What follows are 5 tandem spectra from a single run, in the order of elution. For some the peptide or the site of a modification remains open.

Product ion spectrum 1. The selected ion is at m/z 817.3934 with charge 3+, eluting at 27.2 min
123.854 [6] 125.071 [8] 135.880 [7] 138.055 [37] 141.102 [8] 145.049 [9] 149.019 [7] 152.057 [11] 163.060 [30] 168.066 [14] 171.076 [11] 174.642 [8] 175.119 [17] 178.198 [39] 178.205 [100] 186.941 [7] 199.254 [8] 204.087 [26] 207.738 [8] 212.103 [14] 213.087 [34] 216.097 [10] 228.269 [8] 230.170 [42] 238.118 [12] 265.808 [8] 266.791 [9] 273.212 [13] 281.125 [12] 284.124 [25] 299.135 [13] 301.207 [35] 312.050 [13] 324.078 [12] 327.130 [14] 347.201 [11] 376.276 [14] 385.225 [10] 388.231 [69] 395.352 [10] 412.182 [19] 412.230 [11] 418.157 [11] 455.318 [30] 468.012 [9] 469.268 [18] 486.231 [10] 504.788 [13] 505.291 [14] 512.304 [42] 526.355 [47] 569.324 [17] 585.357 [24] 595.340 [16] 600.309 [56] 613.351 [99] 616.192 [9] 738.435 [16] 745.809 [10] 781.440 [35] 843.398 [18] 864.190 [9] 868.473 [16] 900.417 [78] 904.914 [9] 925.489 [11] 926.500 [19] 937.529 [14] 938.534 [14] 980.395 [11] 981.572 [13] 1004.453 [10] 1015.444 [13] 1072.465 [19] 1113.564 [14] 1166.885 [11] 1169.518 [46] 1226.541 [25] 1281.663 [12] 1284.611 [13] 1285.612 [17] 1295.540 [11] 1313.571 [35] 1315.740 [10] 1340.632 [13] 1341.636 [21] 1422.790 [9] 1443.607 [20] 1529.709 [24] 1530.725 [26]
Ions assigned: y1+ = 175.119, internal-GPG = 212.103, intact tag = 230.170, internal-APD = 284.124, internal-SGPG = 299.135, internal-GPGD = 327.130, y4+ = 388.231, internal-PDAQ = 412.182, b2+ = 455.318, b7++ = 469.268, y5-NH3+ = 486.231, b8++ = 504.788, b8++ isotope = 505.291, b3+ = 526.355, y6+ = 600.309, b5+ = 738.435, y9+ = 843.398, y10+ = 900.417, b7+ = 937.529, b7+ isotope = 938.534, y11+ = 1015.444, y12+ = 1072.465, y13+ = 1169.518, y14+ = 1226.541, b11+ = 1281.663, y15+ = 1313.571
Sequence: K[TMT6plex]PAPDAQAESGPGDGGGEPDGGVR
Estimated confidence: 0.99
Elemental formula: C98[13C]4H161N30[15N]O39

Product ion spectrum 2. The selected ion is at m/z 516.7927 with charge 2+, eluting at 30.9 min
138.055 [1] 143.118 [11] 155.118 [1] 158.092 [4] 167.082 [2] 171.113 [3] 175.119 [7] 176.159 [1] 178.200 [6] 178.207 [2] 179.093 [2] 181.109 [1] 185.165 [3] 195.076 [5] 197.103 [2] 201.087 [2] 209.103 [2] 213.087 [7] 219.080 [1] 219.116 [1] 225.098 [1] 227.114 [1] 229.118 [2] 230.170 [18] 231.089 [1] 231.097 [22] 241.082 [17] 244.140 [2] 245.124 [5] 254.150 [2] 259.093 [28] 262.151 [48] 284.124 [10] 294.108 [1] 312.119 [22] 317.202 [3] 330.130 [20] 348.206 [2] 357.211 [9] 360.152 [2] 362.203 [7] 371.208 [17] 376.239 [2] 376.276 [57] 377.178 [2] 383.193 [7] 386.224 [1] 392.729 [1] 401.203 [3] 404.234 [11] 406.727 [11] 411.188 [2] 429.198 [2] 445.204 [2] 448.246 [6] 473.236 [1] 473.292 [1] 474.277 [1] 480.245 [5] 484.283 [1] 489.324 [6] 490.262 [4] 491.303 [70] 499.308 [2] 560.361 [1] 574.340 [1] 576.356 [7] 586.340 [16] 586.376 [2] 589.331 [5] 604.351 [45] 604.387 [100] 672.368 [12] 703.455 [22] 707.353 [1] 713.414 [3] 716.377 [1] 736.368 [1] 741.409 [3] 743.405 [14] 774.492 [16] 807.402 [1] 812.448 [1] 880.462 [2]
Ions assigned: internal-AV-CO = 143.118, internal-AV = 171.113, internal-EA = 201.087, internal-ID = 229.118, intact tag = 230.170, a2+ = 231.097, b2-H2O+ = 241.082, b2+ = 259.093, b3-H2O+ = 312.119, b3+ = 330.130, y1+ = 376.276, a4+ = 401.203, b4-H2O+ = 411.188, b4+ = 429.198, y2-H2O+ = 473.292, y2-NH3+ = 474.277, y2+ = 491.303, y3-H2O+ = 586.376, y3+ = 604.387, y4+ = 703.455, y5+ = 774.492
Sequence: EEAVIDK[TMT6plex]
Estimated confidence: 0.95
Elemental formula: C42[13C]4H78N9[15N]O16

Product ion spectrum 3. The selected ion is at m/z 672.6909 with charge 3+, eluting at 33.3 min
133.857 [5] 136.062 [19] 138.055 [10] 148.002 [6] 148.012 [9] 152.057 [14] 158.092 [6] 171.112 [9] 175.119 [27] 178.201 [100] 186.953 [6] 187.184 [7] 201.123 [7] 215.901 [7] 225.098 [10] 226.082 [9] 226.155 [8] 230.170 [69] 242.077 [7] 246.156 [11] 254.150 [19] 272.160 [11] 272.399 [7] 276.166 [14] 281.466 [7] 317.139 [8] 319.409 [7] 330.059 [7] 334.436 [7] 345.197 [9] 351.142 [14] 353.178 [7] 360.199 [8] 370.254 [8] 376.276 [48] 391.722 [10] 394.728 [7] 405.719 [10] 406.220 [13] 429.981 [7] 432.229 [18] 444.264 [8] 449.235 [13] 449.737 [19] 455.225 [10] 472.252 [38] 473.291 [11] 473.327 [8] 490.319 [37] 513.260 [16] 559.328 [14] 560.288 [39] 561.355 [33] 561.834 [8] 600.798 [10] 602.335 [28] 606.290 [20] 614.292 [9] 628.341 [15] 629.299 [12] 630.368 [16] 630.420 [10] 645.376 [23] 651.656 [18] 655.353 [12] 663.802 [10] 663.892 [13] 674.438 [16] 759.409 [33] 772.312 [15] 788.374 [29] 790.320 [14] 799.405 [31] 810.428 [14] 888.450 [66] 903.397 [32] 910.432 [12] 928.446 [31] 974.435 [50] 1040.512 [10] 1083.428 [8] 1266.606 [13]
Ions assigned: intact tag = 230.170, y1+ = 376.276, b5++ = 405.719, b5++ isotope = 406.220, b2+ = 432.229, b6++ = 449.235, b6++ isotope = 449.737, y2-NH3+ = 473.291, y2+ = 490.319, b3+ = 560.288, y3+ = 561.355, b9++ = 614.292, y4+ = 674.438, b5+ = 810.428
Sequence: [TMT6plex]-SDQLHSSNENLANK[TMT6plex] at M+1
Estimated confidence: 0.99
Elemental formula: C78[13C]8H141N23[15N]2O30

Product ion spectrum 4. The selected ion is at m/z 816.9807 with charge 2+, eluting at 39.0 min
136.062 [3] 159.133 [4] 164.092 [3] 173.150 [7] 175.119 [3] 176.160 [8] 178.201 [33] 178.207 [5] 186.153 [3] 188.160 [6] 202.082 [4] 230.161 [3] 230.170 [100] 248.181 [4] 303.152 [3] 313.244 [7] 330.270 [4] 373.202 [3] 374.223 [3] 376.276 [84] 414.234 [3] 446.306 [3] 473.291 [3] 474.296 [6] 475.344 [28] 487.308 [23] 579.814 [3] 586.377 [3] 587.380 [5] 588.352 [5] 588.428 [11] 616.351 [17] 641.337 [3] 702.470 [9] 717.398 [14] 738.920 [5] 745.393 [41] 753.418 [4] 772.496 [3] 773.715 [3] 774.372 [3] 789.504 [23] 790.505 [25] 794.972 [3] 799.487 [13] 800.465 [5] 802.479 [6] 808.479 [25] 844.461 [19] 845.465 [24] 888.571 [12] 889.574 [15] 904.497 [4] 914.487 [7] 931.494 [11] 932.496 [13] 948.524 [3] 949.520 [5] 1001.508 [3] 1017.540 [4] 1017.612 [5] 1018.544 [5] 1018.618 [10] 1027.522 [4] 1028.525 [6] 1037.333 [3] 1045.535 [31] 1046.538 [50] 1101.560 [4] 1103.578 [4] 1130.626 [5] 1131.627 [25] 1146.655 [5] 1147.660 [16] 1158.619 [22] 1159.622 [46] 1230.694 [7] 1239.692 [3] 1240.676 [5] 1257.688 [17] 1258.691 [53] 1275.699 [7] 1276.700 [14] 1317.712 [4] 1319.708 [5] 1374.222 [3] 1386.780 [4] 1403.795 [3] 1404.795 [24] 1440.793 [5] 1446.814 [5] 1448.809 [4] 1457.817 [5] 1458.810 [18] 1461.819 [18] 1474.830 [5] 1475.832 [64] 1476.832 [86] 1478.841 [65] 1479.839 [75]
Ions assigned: intact tag = 230.170, a1+ = 330.270, y1+ = 376.276, internal-VSNL = 414.234, y2+ = 475.344, b2+ = 487.308, b8++ = 579.814, a3+ = 588.352, y3+ = 588.428, b3+ = 616.351, y4+ = 702.470, a4+ = 717.398, b4+ = 745.393, y5+ = 789.504, b5+ = 844.461, y6+ = 888.571, b6+ = 931.494, b6+ isotope = 932.496, a7+ = 1017.540, y7+ = 1017.612, a7+ isotope = 1018.544, b7-H2O+ = 1027.522, b7+ = 1045.535, a8+ = 1130.626, y8+ = 1146.655, b8+ = 1158.619, b9+ = 1257.688, y9+ = 1275.699
Sequence: K[TMT6plex]EEEVSNLVK[TMT6plex]
Estimated confidence: 0.70
Runners-up: [TMT6plex]-KEEEVSNLVK[TMT6plex] (0.25)

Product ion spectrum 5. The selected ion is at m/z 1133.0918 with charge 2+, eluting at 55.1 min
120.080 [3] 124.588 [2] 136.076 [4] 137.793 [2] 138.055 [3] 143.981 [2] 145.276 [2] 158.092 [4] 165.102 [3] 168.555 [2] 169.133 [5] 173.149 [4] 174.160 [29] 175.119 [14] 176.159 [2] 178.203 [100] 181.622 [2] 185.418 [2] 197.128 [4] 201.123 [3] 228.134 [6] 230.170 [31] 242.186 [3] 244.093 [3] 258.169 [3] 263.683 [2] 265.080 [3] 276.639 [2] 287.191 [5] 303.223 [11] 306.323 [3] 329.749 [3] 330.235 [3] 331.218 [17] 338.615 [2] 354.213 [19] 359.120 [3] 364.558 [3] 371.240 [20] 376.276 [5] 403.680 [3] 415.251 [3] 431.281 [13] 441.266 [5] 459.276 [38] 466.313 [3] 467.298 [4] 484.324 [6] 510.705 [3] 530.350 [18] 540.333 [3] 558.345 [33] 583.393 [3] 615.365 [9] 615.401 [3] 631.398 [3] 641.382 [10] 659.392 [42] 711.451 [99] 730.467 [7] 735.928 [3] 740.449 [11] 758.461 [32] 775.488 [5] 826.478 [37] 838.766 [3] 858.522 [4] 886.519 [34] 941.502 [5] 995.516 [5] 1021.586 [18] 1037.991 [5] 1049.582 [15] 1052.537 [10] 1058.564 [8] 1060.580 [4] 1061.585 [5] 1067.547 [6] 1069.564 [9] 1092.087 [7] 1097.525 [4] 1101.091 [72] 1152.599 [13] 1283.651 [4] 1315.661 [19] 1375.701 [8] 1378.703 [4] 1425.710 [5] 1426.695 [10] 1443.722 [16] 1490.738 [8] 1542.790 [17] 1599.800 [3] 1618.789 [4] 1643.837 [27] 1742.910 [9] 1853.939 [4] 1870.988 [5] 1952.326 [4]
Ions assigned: immonium Y = 136.076, y1-NH3+ = 158.092, internal-PV-CO = 169.133, y1+ = 175.119, internal-PV = 197.128, internal-VT = 201.123, internal-QV = 228.134, intact tag = 230.170, internal-QD = 244.093, a1+ = 303.223, b1+ = 331.218, y3-NH3+ = 354.213, internal-QDN[Deamidated] = 359.120, y3+ = 371.240, a2+ = 431.281, b2-H2O+ = 441.266, b2+ = 459.276, y4-H2O+ = 466.313, y4-NH3+ = 467.298, y4+ = 484.324, a3+ = 530.350, b3-H2O+ = 540.333, b3+ = 558.345, y5+ = 583.393, a4+ = 631.398, b4-H2O+ = 641.382, b4+ = 659.392, y7+ = 711.451, a5+ = 730.467, b5-H2O+ = 740.449, b5+ = 758.461, y8+ = 826.478, a6+ = 858.522, b6+ = 886.519, y9+ = 941.502, a7+ = 1021.586, b7+ = 1049.582, y10-NH3+ = 1052.537, y10+ = 1069.564, p-CH4SO++ = 1101.091, y11-CH4SO+ = 1152.599, y12-CH4SO+ = 1315.661, b10-CH4SO+ = 1375.701, y13-CH4SO+ = 1443.722, b11-CH4SO+ = 1490.738, y14-CH4SO+ = 1542.790, b13-CH4SO+ = 1618.789, y15-CH4SO+ = 1643.837, y16-CH4SO+ = 1742.910
Sequence: [TMT6plex]-TQVTVQYM[Oxidation]QDN[Deamidated]GAVIPVR
Estimated confidence: 0.99
Elemental formula: C95[13C]4H162N25[15N]O32S

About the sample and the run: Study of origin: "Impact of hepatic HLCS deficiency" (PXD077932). Sampled organism(s): Mus musculus. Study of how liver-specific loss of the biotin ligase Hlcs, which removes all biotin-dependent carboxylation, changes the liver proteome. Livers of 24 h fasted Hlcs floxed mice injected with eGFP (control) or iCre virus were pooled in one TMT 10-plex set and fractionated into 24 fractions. Conditions of this sample: run type: fraction series; material: liver; genotype: Hlcs floxed; time: 24 h fasted; tmt mix: eGFP-injected control and iCre-injected Hlcs liver knockout; fraction: 17. The proteins were cleaved with trypsin. Which instrument and fragmentation? Orbitrap Fusion Lumos and HCD.